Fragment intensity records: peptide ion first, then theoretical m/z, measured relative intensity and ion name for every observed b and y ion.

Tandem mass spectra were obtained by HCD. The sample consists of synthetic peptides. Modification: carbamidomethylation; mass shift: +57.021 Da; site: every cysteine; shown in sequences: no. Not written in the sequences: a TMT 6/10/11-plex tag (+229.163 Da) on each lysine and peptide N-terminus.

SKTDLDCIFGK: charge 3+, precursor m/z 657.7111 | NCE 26
337.734 2 b2++
376.276 5 y1
427.244 2 y5++
433.297 24 y2
445.771 84 b4++
502.313 10 b5++
559.827 100 b6++
580.366 47 y3
639.842 47 b7++
693.450 11 y4
696.384 54 b8++
769.918 22 b9++
798.429 2 b10++
853.480 37 y5
968.507 5 y6
1081.591 24 y7
1118.646 3 b6

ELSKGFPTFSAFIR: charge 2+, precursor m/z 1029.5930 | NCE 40
175.119 100 y1
288.203 10 y2
359.213 100 b1
435.271 13 y3
472.297 37 b2
506.309 15 y4
559.329 25 b3
593.341 18 y5
609.368 8 b7++
659.892 31 b8++
733.426 27 b9++
740.409 15 y6
776.942 46 b10++
793.948 7 y12++
812.461 21 b11++
841.457 9 y7
850.490 21 y13++
916.587 21 b4
938.509 53 y8
973.608 38 b5
1085.578 16 y9
1120.677 34 b6
1142.599 47 y10
1586.889 12 y12
1699.973 11 y13
1884.067 13 b13

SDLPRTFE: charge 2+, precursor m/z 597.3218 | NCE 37
148.060 6 y1
295.129 13 y2
317.202 9 b1
399.737 16 b5++
432.229 100 b2
450.261 10 b6++
523.795 14 b7++
545.313 68 b3
552.278 2 y4
642.366 6 b4
649.330 22 y5
762.414 78 y6
877.441 6 y7

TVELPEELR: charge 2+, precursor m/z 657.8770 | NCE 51
175.119 81 y1
288.203 44 y2
322.174 3 y5++
331.218 60 b1
417.246 9 y3
430.286 40 b2
546.288 2 y4
559.329 100 b3
643.341 10 y5
672.413 23 b4
756.425 6 y6
885.468 1 y7
898.508 1 b6
984.536 1 y8

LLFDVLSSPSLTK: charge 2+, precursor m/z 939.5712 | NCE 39
343.254 67 b1
376.276 35 y1
456.338 52 b2
477.323 28 y2
590.407 11 y3
603.407 19 b3
677.440 4 y4
718.434 100 b4
774.492 64 y5
817.502 38 b5
861.524 24 y6
948.556 30 y7
1017.618 13 b7
1061.640 20 y8
1104.650 8 b8
1160.709 14 y9
1275.736 9 y10
1288.735 2 b10
1401.819 1 b11
1422.804 6 y11
1535.888 5 y12

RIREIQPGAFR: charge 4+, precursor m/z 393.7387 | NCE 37
175.119 40 y1
193.639 4 b1++
219.157 9 b3+++
262.171 38 b4+++
274.153 9 y5++
299.866 7 b5+++
322.187 22 y2
328.232 26 b3++
342.552 18 b6+++
374.903 3 b7+++
386.271 3 b1
392.753 31 b4++
393.224 28 y3
393.910 5 b8+++
449.295 46 b5++
450.246 100 y4
513.325 22 b6++
547.299 65 y5
590.362 8 b8++
655.456 1 b3
675.357 1 y6
897.583 2 b5

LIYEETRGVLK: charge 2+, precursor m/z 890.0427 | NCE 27
343.254 100 b1
376.276 93 y1
451.803 22 y6++
456.338 78 b2
489.360 46 y2
516.324 43 y7++
619.402 27 b3
645.450 47 y4
645.866 11 b9++
662.377 15 y9++
702.408 33 b10++
718.919 14 y10++
748.444 37 b4
877.487 78 b5
902.598 89 y6
1031.641 31 y7
1134.636 22 b7
1160.684 20 y8
1290.725 17 b9
1323.747 53 y9
1403.810 31 b10
1436.831 38 y10